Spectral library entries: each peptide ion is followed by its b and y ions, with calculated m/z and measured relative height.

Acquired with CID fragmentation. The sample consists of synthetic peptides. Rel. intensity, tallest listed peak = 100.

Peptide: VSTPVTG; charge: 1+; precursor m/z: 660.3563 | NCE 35
373.208 100 y4
385.208 2 b4
474.256 26 y5
484.277 29 b5
561.288 1 y6
585.324 22 b6

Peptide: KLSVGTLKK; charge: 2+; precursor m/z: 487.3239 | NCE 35
147.113 12 y1
214.647 1 b4(2+)
242.186 14 b2
243.158 2 b5(2+)
275.208 6 y2
293.682 1 b6(2+)
323.218 2 y6(2+)
329.218 4 b3
366.734 2 y7(2+)
388.292 3 y3
414.271 9 b8(2+)
423.276 19 y8(2+)
428.287 9 b4
546.361 20 y5
586.356 8 b6
645.429 12 y6
699.440 25 b7
732.461 100 y7
827.535 83 b8
845.545 85 y8

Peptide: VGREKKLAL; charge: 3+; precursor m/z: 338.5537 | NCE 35
132.102 11 y1
157.097 2 b2
203.139 2 y2
285.672 3 b5(2+)
286.710 4 y5(2+)
313.198 1 b3
316.223 1 y3
349.719 4 b6(2+)
406.261 11 b7(2+)
429.282 2 y7(2+)
442.241 50 b4
444.318 3 y4
457.793 100 y8(2+)

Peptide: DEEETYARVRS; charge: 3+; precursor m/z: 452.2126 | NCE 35
181.113 5 y3(2+)
245.077 17 b2
259.164 1 y4(2+)
294.682 3 y5(2+)
374.119 3 b3
376.214 5 y6(2+)
426.738 13 y7(2+)
491.259 39 y8(2+)
503.162 1 b4
547.243 9 b9(2+)
555.781 100 y9(2+)
625.294 3 b10(2+)

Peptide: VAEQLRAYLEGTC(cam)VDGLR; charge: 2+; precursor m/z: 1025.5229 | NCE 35
345.224 61 y3
428.214 1 b4
460.251 3 y4
503.735 2 y9(2+)
559.320 1 y5
697.399 8 b6
719.350 5 y6
746.367 1 b13(2+)
768.436 3 b7
811.920 1 y14(2+)
820.398 9 y7
875.949 32 y15(2+)
877.420 48 y8
931.500 8 b8
940.470 4 y16(2+)
1006.462 10 y9
1044.584 5 b9
1119.546 9 y10
1173.626 42 b10
1230.648 2 b11
1282.610 10 y11
1331.695 3 b12
1353.647 14 y12
1491.726 4 b13
1590.794 4 b14
1705.821 100 b15
1762.843 1 b16
1875.927 4 b17

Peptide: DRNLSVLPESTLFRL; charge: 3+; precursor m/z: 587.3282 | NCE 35
288.203 5 y2
343.185 2 b6(2+)
368.721 2 y6(2+)
386.178 7 b3
399.727 27 b7(2+)
435.271 37 y3
448.253 3 b8(2+)
481.769 100 y8(2+)
499.262 1 b4
512.775 6 b9(2+)
538.311 13 y9(2+)
548.355 16 y4
556.291 6 b10(2+)
606.815 12 b11(2+)
649.403 10 y5
663.357 36 b12(2+)
685.363 22 b6
687.903 1 y12(2+)
736.435 14 y6
798.447 59 b7
814.941 82 b14(2+)
865.478 2 y7
962.531 24 y8
1024.542 1 b9

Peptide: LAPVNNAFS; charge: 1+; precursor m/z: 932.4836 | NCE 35
495.293 1 b5
552.241 2 y5
609.336 5 b6
680.373 9 b7
748.362 100 y7
819.400 1 y8
827.441 27 b8

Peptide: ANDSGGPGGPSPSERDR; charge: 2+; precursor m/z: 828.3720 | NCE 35
577.781 4 y11(2+)
606.292 2 y12(2+)
634.803 3 y13(2+)
678.319 100 y14(2+)
735.832 5 y15(2+)
741.316 1 b16(2+)
810.338 5 b10
1481.625 10 b16

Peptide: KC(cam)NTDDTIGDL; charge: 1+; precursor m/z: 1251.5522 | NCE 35
504.223 1 b4
619.250 18 b5
734.277 36 b6
835.325 10 b7
849.384 1 y8
948.409 60 b8
963.427 2 y9
1005.431 11 b9
1120.458 100 b10
1123.457 5 y10